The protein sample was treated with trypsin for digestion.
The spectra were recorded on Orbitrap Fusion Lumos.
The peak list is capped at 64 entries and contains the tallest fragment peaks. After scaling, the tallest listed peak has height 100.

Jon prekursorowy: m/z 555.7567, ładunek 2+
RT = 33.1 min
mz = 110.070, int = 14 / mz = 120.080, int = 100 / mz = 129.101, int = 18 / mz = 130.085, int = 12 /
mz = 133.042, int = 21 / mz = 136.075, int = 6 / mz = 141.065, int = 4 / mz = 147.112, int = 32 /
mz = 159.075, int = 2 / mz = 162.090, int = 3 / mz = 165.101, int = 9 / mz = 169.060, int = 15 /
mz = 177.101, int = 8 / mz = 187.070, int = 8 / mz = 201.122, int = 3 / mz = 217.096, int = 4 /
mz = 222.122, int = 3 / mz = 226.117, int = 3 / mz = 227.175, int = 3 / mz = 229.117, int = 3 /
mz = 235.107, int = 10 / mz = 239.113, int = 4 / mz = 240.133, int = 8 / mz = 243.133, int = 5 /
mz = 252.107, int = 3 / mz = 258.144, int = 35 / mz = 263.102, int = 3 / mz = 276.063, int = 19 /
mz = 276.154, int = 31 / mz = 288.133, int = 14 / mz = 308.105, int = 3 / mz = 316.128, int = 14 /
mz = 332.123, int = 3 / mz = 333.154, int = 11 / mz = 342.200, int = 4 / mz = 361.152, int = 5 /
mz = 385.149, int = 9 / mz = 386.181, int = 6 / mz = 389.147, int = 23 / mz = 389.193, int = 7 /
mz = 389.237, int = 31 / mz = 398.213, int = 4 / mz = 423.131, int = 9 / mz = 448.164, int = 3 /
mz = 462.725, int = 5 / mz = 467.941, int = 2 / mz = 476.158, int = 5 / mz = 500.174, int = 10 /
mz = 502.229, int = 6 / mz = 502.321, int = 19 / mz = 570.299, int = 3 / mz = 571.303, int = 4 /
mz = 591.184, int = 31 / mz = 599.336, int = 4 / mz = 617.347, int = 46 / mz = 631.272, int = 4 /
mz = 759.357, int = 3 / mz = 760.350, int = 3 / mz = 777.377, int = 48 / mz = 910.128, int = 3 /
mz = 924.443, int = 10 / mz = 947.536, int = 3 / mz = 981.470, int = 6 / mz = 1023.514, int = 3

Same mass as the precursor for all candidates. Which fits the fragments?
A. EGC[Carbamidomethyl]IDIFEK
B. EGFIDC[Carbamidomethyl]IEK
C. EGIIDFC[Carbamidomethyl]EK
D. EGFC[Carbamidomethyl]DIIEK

It's D: EGFC[Carbamidomethyl]DIIEK. Matches among the b and y ions: 6 for A, 9 for B, 6 for C and 11 for D.

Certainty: firm, 99%
Interpreted peaks: [(120.080, "immonium F"), (777.377, "y6"), (617.347, "y5"), (258.144, "y2-H2O"), (147.112, "y1"), (276.154, "y2"), (591.184, "b5-H2O"), (389.237, "y3"), (389.147, "int(C[Carbamidomethyl]DI)"), (133.042, "immonium C(cam)"), (276.063, "int(C[Carbamidomethyl]D)"), (502.321, "y4"), (129.101, "y1-H2O"), (169.060, "b2-H2O"), (316.128, "b3-H2O"), (130.085, "y1-NH3"), (924.443, "y7"), (423.131, "int(FC[Carbamidomethyl]D)"), (187.070, "b2"), (389.193, "y6++"), (981.470, "y8"), (502.229, "int(C[Carbamidomethyl]DII)"), (243.133, "int(IE)"), (476.158, "b4-H2O"), (462.725, "y7++"), (342.200, "int(DII)"), (599.336, "y5-H2O"), (760.350, "y6-NH3"), (229.117, "int(DI)"), (227.175, "int(II)"), (201.122, "int(DI-CO)"), (308.105, "int(FC[Carbamidomethyl])"), (159.075, "a2")]